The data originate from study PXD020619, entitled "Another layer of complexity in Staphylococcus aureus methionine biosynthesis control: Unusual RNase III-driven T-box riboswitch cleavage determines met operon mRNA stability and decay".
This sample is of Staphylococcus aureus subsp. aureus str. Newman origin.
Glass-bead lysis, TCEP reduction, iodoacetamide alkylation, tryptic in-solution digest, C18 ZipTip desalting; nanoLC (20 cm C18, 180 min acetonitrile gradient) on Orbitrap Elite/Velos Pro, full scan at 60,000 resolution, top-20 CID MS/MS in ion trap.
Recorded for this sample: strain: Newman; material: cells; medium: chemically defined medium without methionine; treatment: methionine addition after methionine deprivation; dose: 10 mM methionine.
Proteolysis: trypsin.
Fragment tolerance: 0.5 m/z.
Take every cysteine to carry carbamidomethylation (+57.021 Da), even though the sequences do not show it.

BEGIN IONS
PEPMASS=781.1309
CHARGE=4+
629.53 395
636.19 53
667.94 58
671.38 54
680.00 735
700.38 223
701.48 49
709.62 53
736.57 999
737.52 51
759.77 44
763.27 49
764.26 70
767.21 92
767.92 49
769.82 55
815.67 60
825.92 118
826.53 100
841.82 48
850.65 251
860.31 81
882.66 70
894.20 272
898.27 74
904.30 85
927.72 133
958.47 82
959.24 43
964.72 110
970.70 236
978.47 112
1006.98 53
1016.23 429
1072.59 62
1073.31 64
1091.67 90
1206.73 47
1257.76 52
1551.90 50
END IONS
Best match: VLEAMGVDYIDESEVLTPADEEYHLRK
Confidence in the match: 0.99
Mods: none; Error: -0.5 ppm; Intensity explained: 81%; Cleavages seen: 14 of 26; Protein: Pyridoxal 5'-phosphate synthase subunit PdxS (pdxS, A6QEH1); Protein's organism: Staphylococcus aureus
Labelled peaks: y10++ (629.53); y11++ (680.00); b7 (700.38); b7 iso1 (701.48); y12++ (736.57); y19+++ (769.82); b8 (815.67); b15++ (825.92); y14++ (850.65); y22+++ (860.31); b16++ (882.66); y15++ (894.20); y24+++ (927.72); y16++ (958.47); y25-H2O+++ (964.72); y25+++ (970.70); b9 (978.47); y17++ (1016.23); b10 (1091.67); b11 (1206.73); y10 (1257.76); b14 (1551.90)